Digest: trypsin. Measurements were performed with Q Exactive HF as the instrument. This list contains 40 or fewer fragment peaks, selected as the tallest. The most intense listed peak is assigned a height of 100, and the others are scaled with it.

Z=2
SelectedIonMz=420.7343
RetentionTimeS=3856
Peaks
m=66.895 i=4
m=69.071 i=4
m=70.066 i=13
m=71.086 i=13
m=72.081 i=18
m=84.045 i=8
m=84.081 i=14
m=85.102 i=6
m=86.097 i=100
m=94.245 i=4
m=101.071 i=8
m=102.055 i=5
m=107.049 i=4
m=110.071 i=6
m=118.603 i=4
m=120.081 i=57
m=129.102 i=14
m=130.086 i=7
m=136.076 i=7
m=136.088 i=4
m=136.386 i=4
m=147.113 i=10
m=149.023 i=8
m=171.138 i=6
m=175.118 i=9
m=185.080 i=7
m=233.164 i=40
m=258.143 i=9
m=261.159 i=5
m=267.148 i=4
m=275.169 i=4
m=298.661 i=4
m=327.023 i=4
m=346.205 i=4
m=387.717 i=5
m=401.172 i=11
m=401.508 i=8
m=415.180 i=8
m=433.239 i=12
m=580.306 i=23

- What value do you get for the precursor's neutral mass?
  Computed: 839.454 Da. Method: (m/z − 1.00728) × 2.

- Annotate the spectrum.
  imm L/I	86.10
imm F	120.08
a2	233.16
y5	580.31
y1-H2O	129.10
imm K-NH3	84.08
y4	433.24
y1	147.11
y2-NH3	258.14
imm Q	101.07
imm Q-NH3	84.05
y1-NH3	130.09
b2	261.16
y2	275.17
y3	346.21

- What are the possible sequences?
    LFFSAQK - confident

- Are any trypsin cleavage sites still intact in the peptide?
  Missed cleavages: none.

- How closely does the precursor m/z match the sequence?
  The theoretical value, m/z 420.7343, yields a relative error of -0.1 ppm.